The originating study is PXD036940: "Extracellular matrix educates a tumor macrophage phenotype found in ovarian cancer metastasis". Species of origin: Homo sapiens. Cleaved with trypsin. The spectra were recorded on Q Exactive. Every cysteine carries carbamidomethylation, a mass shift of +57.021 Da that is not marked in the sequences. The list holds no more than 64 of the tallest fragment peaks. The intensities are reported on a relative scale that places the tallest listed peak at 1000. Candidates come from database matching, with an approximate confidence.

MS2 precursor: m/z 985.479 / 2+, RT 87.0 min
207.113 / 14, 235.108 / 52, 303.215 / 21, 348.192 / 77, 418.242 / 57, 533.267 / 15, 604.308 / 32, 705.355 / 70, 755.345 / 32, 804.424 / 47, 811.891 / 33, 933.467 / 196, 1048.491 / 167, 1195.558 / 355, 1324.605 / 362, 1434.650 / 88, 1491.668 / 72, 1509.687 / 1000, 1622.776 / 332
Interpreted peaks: 303.215 y2 +RK, 418.242 y3 +D, 533.267 y4 +D, 604.308 y5 +A, 705.355 y6 +T, 804.424 y7 +V, 933.467 y8 +E, 1048.491 y9 +D, 1195.558 y10 +F, 1324.605 y11 +E, 1509.687 y13 +GQ, 755.345 y13++, 1622.776 y14 +L, 811.891 y14++, 235.108 b2 +SF, 348.192 b3 +I, 1434.650 y12-H2O, 1491.668 y13-H2O, 207.113 a2
Peptide matches:
1. SFILGQEFDEVTADDRK: high
Modifications: none; Chemical formula: C86H132N22O31; Matched intensity: 100%; Bonds covered: 13 of 16; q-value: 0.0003; Source protein: Fatty acid-binding protein, adipocyte (FABP4, P15090); Organism: Homo sapiens; Measured neutral mass: 1968.943 Da; Cleavage: one end was not made by the enzyme; Order not fixed by the main ion series: S1-F2, G5-Q6, R16-K17